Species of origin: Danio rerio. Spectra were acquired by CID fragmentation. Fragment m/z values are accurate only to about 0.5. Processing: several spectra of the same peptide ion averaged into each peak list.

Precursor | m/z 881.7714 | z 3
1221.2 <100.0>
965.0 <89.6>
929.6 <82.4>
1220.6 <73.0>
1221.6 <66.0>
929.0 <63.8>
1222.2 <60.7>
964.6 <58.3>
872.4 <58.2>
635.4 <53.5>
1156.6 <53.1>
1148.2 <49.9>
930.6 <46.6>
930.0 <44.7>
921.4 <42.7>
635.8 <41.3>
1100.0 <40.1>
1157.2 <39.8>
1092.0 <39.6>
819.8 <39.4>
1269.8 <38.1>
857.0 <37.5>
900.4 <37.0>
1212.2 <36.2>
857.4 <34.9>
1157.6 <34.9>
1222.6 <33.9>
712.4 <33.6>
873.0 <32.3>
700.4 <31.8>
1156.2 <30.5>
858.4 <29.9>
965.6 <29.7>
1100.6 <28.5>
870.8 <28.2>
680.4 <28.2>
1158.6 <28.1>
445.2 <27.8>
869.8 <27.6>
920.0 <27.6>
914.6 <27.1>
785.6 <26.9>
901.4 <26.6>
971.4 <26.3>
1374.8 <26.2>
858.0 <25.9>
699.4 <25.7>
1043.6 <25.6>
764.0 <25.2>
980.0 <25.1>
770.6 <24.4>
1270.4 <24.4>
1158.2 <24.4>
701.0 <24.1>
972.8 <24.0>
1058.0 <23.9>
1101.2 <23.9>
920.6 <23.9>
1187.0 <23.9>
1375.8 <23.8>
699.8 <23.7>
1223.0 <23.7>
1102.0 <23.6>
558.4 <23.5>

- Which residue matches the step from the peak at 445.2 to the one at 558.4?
  The separation is 113.2, consistent with leucine or isoleucine (L/I) at residue mass 113.1.

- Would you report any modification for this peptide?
  No modification to report.

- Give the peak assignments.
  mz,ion
445.2,y4
558.4,y5
785.6,y7
914.6,y8
1269.8,y11
635.4,y11^2
699.4,y12^2
764.0,y13^2
857.0,y15^2
900.4,y16^2
929.0,y17^2
964.6,y18^2
1058.0,y20^2
1187.0,y22^2
1374.8,b14
1100.0,b21^2
1156.6,b22^2
1220.6,b23^2
920.0,y17-H2O^2
1043.6,y9 or b20^2
1375.8,b14+i

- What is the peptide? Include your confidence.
  SIAEESVAGSGEEKPEEEVQLIQGK
Certainty: 99%